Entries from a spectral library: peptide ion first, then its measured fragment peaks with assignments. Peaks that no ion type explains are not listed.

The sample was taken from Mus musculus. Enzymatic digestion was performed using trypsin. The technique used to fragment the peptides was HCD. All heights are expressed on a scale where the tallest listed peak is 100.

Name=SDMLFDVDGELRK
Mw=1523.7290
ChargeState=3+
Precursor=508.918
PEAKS
120.0813;47.6 <immonium F>
175.0713;29.4 <a2>
203.0662;27.9 <b2>
217.1370;54.0 <ML-CO internal>
245.1320;12.3 <ML internal>
263.1027;24.7 <FD internal>
316.0956;9.9 <b3-H2O>
334.1064;23.7 <b3>
376.1890;16.8 <LFD internal>
416.2971;32.1 <y3>
466.2466;11.9 <y8++>
539.7798;40.0 <y9++>
602.3644;100.0 <y5>
717.3876;99.0 <y6>
816.4555;69.3 <y7>
931.4848;73.1 <y8>
1078.5621;43.6 <y9>
//
Assignment confidence: very high

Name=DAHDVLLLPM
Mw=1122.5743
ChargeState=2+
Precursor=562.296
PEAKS
247.1114;100.0 <y2>
253.0944;3.5 <HD internal>
324.1310;7.8 <b3>
352.1633;2.8 <HDV internal>
360.1953;2.2 <y3>
421.1465;1.9 <b4-H2O>
423.1970;2.0 <AHDV internal>
439.1583;30.0 <b4>
510.2298;7.8 <a5>
520.2191;1.5 <b5-H2O>
538.2273;36.5 <b5>
623.3162;4.9 <a6>
633.2997;2.0 <b6-H2O>
651.3109;53.9 <b6>
736.3974;5.7 <a7>
746.3887;3.9 <b7-H2O>
764.3947;34.2 <b7>
849.4891;2.4 <a8>
877.4841;5.4 <b8>
//
Assignment confidence: very high

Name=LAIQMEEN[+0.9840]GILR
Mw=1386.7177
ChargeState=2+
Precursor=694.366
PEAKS
157.1337;19.6 <a2>
175.1185;16.3 <y1>
185.1282;31.1 <b2>
242.1504;29.0 <IQ internal>
426.2711;9.1 <b4>
458.3097;51.3 <y4>
536.7593;27.6 <y9-H2O++>
573.3405;32.6 <y5>
702.3797;32.0 <y6>
831.4253;64.2 <y7>
962.4620;100.0 <y8>
1073.5128;27.1 <y9-NH3>
1090.5273;53.7 <y9>
1203.6194;9.4 <y10>
//
Assignment confidence: very high